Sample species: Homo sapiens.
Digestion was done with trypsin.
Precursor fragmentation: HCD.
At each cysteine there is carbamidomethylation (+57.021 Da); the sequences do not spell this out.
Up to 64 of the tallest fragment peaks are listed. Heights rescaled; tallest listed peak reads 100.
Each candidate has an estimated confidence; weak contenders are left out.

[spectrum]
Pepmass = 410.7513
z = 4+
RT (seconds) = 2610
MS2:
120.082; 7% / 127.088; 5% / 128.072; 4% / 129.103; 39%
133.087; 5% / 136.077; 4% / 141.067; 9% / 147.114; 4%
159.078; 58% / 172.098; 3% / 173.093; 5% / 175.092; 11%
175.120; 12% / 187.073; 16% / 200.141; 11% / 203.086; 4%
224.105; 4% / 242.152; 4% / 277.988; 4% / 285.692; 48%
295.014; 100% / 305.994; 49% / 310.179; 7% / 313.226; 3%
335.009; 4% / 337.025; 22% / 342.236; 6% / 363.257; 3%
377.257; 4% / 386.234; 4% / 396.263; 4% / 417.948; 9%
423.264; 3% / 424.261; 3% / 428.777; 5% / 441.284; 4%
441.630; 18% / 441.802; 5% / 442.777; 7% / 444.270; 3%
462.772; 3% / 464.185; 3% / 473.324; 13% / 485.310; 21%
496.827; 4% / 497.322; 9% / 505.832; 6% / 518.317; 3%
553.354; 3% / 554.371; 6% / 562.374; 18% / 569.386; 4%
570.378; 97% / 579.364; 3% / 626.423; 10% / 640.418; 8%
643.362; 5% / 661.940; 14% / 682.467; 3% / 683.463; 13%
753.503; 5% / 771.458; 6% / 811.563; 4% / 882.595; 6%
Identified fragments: 175.120 (y1); 473.324 (y4); 570.378 (y5); 285.692 (y5++); 683.463 (y6); 342.236 (y6++); 811.563 (y7); 882.595 (y8); 441.802 (y8++); 505.832 (y9++); 562.374 (y10++); 626.423 (y11++); 417.948 (y11+++); 661.940 (y12++); 441.630 (y12+++); 485.310 (y13+++); 187.073 (b2); 200.141 (y3-NH3++); 553.354 (y5-NH3); 497.322 (y9-NH3++); 159.078 (a2); 175.092 (internal AM-CO); 203.086 (internal AM); 242.152 (internal IQ); 313.226 (internal AKI); 396.263 (internal KIPG); 441.284 (internal AKIQ); 444.270 (internal MAKI)
Potential peptides:
1. DAMAKIQAKIPGLKR (99%)
PTMs: none
Mass error: +9.6 ppm
Share of listed intensity explained: 54%
Taxon: Homo sapiens
Residues the ladder does not order: D1-A2, G12-K14